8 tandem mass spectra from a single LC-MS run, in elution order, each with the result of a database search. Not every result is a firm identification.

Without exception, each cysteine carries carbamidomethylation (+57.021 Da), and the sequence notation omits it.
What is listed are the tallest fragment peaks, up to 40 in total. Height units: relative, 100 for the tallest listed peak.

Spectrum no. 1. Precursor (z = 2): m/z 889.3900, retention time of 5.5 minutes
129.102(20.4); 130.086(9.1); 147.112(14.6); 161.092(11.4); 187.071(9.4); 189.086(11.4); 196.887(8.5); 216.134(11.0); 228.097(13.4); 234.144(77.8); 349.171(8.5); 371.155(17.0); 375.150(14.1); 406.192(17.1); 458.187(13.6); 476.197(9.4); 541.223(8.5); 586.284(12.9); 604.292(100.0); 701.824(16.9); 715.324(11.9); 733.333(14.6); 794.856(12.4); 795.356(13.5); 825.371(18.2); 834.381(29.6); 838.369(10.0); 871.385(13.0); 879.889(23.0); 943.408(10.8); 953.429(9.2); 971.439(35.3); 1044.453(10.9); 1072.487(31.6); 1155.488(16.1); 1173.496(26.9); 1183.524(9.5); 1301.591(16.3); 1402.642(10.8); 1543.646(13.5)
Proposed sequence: TSGETTQTHTEPTGDSK via the M+1 peak (90%)
PTMs: none
Calculated monoisotopic mass: 1775.7810 Da
Share of listed intensity explained: 94%
Matched peaks:
  129.102 y1-H2O
  130.086 y1-NH3
  147.112 y1
  161.092 a2
  187.071 int(GE)
  189.086 b2
  216.134 y2-H2O
  228.097 b3-H2O
  234.144 y2
  349.171 y3
  371.155 int(PTGD)
  375.150 b4
  406.192 y4
  458.187 b5-H2O
  476.197 b5
  586.284 y6-H2O
  604.292 y6
  701.824 y13²⁺
  715.324 y7-H2O
  733.333 y7
  794.856 y15²⁺
  795.356 y15²⁺ isotope
  834.381 y8
  838.369 y16²⁺
  879.889 precursor-H2O²⁺
  943.408 b9
  953.429 y9-H2O
  971.439 y9
  1044.453 b10
  1072.487 y10
  1155.488 b11-H2O
  1173.496 b11
  1183.524 y11-NH3
  1301.591 y12
  1402.642 y13
  1543.646 b15

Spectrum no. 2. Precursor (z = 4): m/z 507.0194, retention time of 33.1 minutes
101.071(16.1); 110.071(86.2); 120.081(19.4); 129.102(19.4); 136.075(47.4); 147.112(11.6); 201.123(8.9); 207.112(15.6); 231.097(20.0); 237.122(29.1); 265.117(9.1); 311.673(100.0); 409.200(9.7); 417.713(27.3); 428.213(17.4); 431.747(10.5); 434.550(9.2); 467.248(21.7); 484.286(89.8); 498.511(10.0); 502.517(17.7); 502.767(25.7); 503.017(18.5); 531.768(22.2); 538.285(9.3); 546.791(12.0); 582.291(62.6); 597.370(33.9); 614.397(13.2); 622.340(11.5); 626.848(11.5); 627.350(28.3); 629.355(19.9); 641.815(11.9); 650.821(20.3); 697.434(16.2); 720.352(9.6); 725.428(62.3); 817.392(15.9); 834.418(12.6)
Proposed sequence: RIVDLQHTEVPDAYRGR (99%)
PTMs: none
Calculated monoisotopic mass: 2024.0552 Da
Precursor mass error: -3.3 ppm
Share of listed intensity explained: 76%
Matched peaks:
  101.071 imm. Q
  110.071 imm. H
  136.075 imm. Y
  231.097 int(TE)
  311.673 y5²⁺
  409.200 y7-NH3²⁺
  417.713 y7²⁺
  431.747 b7²⁺
  467.248 y8²⁺
  484.286 b4
  502.517 precursor-H2O⁴⁺
  502.767 precursor-NH3⁴⁺
  503.017 precursor-NH3⁴⁺ isotope
  531.768 y9²⁺
  546.791 b9²⁺
  582.291 y10²⁺
  597.370 b5
  622.340 y5
  641.815 y11-H2O²⁺
  650.821 y11²⁺
  697.434 a6
  725.428 b6
  817.392 y7-NH3
  834.418 y7

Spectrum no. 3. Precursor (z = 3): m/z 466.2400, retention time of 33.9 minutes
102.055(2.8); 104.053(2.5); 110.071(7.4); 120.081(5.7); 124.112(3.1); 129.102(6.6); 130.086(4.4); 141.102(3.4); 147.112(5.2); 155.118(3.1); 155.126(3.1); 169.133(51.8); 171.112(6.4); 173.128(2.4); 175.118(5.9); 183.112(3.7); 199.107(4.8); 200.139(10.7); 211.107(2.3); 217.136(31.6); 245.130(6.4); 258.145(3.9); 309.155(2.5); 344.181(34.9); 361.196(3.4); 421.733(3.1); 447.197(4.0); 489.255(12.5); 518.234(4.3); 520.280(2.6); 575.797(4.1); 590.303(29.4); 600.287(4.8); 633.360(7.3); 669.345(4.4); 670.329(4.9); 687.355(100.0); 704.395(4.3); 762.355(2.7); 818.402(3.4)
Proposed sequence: N[+0.9840]IEPTHAPFIEK (90%)
PTMs: deamidation on N1
Calculated monoisotopic mass: 1395.7034 Da
Precursor mass error: -3.8 ppm
Share of listed intensity explained: 14%
Matched peaks:
  102.055 imm. E
  110.071 imm. H
  120.081 imm. F
  129.102 y1-H2O
  130.086 y1-NH3
  147.112 y1
  211.107 b2-H2O
  258.145 y2-H2O
  520.280 y9²⁺
  575.797 y10-H2O²⁺
  633.360 y5
  704.395 y6

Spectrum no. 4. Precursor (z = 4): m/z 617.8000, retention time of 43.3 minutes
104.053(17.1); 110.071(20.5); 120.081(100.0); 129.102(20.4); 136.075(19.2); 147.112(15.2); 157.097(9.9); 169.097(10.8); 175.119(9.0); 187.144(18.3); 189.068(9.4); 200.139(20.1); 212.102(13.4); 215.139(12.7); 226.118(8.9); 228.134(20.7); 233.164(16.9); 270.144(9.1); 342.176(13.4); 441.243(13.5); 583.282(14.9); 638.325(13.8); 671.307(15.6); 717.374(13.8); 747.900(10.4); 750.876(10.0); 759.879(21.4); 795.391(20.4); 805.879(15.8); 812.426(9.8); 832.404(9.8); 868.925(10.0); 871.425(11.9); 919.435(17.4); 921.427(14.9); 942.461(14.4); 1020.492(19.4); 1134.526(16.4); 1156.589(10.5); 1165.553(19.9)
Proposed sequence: NLNVPATFPNSFPSHTEHSTAAK via the M+1 peak (40%) or NLNVPATFPN[+0.9840]SFPSHTEHSTAAK (35%) or NLN[+0.9840]VPATFPNSFPSHTEHSTAAK (10%)
Matched peaks (top candidate):
  110.071 imm. H
  120.081 imm. F
  129.102 y1-H2O
  147.112 y1
  169.097 int(PA)
  200.139 a2
  212.102 int(PN)
  228.134 b2
  270.144 int(PAT)
  342.176 b3
  441.243 b4
  583.282 y11²⁺
  805.879 y15²⁺
  921.427 y17-NH3²⁺
  1165.553 y11

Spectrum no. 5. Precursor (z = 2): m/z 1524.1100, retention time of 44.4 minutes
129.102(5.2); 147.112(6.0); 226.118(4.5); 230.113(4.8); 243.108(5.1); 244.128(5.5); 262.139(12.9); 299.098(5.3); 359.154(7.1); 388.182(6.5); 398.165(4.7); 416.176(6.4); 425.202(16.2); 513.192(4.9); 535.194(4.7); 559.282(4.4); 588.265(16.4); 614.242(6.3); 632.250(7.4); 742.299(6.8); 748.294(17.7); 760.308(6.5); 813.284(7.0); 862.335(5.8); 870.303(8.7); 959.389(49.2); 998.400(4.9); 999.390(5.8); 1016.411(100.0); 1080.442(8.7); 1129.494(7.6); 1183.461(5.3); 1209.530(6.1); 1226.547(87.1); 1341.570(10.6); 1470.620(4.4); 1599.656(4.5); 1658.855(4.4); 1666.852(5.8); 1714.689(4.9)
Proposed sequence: GDSGVDTQNSEGNADEEDPLGPNCYYDK via the M+1 peak (90%)
PTMs: only the fixed ones
Calculated monoisotopic mass: 3045.2054 Da
Share of listed intensity explained: 92%
Matched peaks:
  129.102 y1-H2O
  147.112 y1
  230.113 int(TQ)
  243.108 int(QN)
  244.128 y2-H2O
  262.139 y2
  299.098 b4-H2O
  359.154 int(DSGV)
  388.182 a5
  398.165 b5-H2O
  416.176 b5
  425.202 y3
  513.192 b6-H2O
  535.194 int(PNCY)
  588.265 y4
  614.242 b7-H2O
  632.250 b7
  742.299 b8-H2O
  748.294 y5
  760.308 b8
  813.284 int(PNCYYD)
  862.335 y6
  959.389 y7
  998.400 y8-H2O
  999.390 y8-NH3
  1016.411 y8
  1129.494 y9
  1209.530 y10-NH3
  1226.547 y10
  1341.570 y11
  1470.620 y12
  1599.656 y13
  1714.689 y14

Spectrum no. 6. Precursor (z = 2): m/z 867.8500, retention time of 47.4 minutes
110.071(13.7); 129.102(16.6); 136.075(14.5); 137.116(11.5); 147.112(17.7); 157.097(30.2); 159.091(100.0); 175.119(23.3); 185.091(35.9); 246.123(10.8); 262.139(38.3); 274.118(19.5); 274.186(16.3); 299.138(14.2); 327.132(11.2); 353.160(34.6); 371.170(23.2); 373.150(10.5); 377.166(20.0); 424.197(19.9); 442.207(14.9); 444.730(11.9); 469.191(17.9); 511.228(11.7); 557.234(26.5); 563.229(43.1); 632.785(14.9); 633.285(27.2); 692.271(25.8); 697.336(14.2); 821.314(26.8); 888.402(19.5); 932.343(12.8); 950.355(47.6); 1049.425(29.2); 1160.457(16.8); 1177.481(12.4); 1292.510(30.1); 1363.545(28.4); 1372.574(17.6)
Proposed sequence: PSWADQVEEEGEDDK via the M+1 peak (90%)
PTMs: none
Calculated monoisotopic mass: 1732.7064 Da
Share of listed intensity explained: 74%
Matched peaks:
  129.102 y1-H2O
  147.112 y1
  157.097 a2
  159.091 imm. W
  185.091 b2
  246.123 int(SW-CO)
  262.139 y2
  274.118 int(SW)
  353.160 b3-H2O
  371.170 b3
  373.150 int(WAD)
  377.166 y3
  424.197 b4-H2O
  442.207 b4
  557.234 b5
  563.229 y5
  692.271 y6
  821.314 y7
  932.343 y8-H2O
  950.355 y8
  1049.425 y9
  1160.457 y10-NH3
  1177.481 y10
  1292.510 y11
  1363.545 y12

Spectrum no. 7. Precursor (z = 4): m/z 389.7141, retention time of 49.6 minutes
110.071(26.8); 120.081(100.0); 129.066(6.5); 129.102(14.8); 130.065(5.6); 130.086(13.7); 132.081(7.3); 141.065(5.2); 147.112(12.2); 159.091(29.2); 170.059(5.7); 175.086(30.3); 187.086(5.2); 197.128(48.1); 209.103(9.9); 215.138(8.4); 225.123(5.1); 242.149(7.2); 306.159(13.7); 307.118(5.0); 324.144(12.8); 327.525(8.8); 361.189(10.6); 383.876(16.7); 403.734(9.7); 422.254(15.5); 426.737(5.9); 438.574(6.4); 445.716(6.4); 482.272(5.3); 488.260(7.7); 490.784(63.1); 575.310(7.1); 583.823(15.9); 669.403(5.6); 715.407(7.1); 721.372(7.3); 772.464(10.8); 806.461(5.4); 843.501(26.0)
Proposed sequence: ELFWHALRENLK (99%)
PTMs: none
Calculated monoisotopic mass: 1554.8307 Da
Precursor mass error: -2.2 ppm
Share of listed intensity explained: 64%
Matched peaks:
  110.071 imm. H
  120.081 imm. F
  129.102 y1-H2O
  130.086 y1-NH3
  147.112 y1
  159.091 imm. W
  209.103 int(HA)
  215.138 a2
  225.123 b2-H2O
  324.144 int(WH)
  327.525 y8³⁺
  422.254 y7²⁺
  438.574 y10³⁺
  482.272 y8-NH3²⁺
  490.784 y8²⁺
  575.310 y9-NH3²⁺
  583.823 y9²⁺
  772.464 y6
  843.501 y7

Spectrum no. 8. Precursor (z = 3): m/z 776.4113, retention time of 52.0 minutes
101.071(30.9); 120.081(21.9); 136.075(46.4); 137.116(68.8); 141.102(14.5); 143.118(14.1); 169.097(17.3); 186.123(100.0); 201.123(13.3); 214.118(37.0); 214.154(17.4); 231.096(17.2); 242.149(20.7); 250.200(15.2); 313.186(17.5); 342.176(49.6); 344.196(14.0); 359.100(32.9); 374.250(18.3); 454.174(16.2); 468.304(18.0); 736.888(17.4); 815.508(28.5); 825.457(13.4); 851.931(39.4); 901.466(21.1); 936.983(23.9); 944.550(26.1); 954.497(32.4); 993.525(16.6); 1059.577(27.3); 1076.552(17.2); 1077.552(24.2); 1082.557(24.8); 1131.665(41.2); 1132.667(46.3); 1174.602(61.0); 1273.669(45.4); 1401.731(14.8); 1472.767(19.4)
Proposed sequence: NVQLAVTEAQVDDEGGTLIARK (99%)
PTMs: none
Calculated monoisotopic mass: 2326.2129 Da
Precursor mass error: -0.3 ppm
Share of listed intensity explained: 58%
Matched peaks:
  101.071 imm. Q
  186.123 a2
  201.123 int(VT)
  214.118 b2
  214.154 int(QL-CO)
  231.096 int(TE)
  242.149 int(QL)
  313.186 int(QLA)
  342.176 b3
  374.250 y3
  736.888 y14²⁺
  815.508 y8
  851.931 y16²⁺
  901.466 y17²⁺
  936.983 y18²⁺
  944.550 y9
  993.525 y19²⁺
  1059.577 y10
  1174.602 y11
  1273.669 y12
  1401.731 y13
  1472.767 y14

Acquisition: Material from Homo sapiens was analysed. The sample: strain: HEK293; material: cells; extract: total proteome; method: SILAC labelling; fraction: 05. Digestion: trypsin. The data were collected using HCD fragmentation.